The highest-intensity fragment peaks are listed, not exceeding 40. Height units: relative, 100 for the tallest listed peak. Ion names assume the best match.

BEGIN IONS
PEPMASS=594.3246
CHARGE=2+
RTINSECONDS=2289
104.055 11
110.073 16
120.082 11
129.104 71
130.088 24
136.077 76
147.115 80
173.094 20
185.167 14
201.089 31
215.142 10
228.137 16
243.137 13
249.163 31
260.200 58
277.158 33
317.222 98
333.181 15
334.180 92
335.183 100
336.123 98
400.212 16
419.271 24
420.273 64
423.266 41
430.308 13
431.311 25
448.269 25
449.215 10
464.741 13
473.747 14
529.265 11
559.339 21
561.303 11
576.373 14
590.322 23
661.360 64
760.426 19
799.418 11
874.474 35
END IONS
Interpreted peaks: y1-H2O+ 129.104 | y1-NH3+ 130.088 | y1+ 147.115 | a2+ 173.094 | b2+ 201.089 | y2+ 260.200 | y5+ 590.322 | y6+ 661.360 | y7+ 760.426 | y8+ 874.474
Rank 1: EAINVASENLK
ID confidence: confident
PTMs: none | Formula: C50H86N14O19 | Theoretical neutral mass: 1186.6194 Da | Share of listed intensity explained: 31% | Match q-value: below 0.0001

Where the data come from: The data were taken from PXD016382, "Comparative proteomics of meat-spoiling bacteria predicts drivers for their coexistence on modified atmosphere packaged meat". The protein sample was treated with trypsin for digestion. The spectra come from Q Exactive HF-X, and fragmentation was by HCD.